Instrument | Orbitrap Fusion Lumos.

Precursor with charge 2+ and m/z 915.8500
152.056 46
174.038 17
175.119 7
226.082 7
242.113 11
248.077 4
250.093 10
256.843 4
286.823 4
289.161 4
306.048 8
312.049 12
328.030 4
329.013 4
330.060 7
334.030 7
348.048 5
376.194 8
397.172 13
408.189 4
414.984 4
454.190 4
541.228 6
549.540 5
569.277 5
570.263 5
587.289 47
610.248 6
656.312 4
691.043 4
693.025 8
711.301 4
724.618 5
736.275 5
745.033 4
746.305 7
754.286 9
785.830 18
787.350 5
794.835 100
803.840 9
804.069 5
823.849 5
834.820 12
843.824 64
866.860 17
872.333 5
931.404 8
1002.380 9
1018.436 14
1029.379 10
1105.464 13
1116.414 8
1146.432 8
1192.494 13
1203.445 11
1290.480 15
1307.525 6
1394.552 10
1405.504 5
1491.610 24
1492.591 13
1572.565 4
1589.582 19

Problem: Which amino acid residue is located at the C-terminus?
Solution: R, that is, arginine.

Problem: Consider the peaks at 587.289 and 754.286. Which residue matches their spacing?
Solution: The gap amounts to 166.997; the matching residue is serine (S) with phosphorylation at residue mass 166.998.

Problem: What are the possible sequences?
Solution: SGPPSDSSSGSMS(+79.97)PNSNR
Match confidence: 99%

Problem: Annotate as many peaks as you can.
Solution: [(175.119, "y1"), (289.161, "y2"), (376.194, "y3"), (587.289, "y5"), (754.286, "y6"), (1029.379, "y9"), (1116.414, "y10"), (1203.445, "y11"), (1290.480, "y12"), (1405.504, "y13"), (1589.582, "y15"), (843.824, "y16²⁺"), (872.333, "y17²⁺"), (242.113, "b3"), (541.228, "b6"), (569.277, "y5-H2O"), (570.263, "y5-NH3"), (656.312, "y6-H3PO4"), (736.275, "y6-H2O"), (787.350, "y7-H3PO4"), (931.404, "y9-H3PO4"), (1018.436, "y10-H3PO4"), (1105.464, "y11-H3PO4"), (1192.494, "y12-H3PO4"), (1307.525, "y13-H3PO4"), (1394.552, "y14-H3PO4"), (1491.610, "y15-H3PO4"), (1572.565, "y15-NH3"), (746.305, "y15-H3PO4²⁺"), (794.835, "y16-H3PO4²⁺"), (834.820, "y16-H2O²⁺"), (408.189, "b5-H2O"), (610.248, "b7-H2O"), (1146.432, "b13-H3PO4"), (866.860, "precursor-H3PO4²⁺"), (397.172, "internal PPSD"), (1492.591, "y15-H3PO4+i")]

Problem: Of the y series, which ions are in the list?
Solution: y1, y2, y3, y5, y6, y9, y10, y11, y12, y13, y15, y16 and y17.

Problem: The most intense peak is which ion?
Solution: Peak m/z 794.835 -> y16-H3PO4²⁺: the last 16 residues (PPSDSSSGSMSPNSNR), charge 2+ after loss of phosphoric acid.

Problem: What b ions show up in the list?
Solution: b3 and b6.

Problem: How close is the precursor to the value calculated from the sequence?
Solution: By calculation the m/z is 915.8516, which means an error of -1.8 ppm.